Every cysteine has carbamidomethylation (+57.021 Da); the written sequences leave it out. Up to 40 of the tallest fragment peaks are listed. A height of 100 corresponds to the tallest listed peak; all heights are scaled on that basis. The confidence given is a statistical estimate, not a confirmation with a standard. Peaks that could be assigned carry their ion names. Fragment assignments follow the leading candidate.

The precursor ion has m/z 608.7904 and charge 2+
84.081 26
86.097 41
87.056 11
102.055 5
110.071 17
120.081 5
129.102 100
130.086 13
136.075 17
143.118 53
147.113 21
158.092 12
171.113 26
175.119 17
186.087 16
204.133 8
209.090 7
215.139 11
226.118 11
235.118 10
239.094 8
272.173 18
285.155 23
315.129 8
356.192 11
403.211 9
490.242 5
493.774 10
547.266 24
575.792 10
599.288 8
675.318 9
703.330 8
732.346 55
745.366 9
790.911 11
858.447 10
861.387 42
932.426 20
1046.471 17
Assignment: no reliable match
Neutral mass: 1215.566 Da

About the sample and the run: Proteolysis was carried out with trypsin.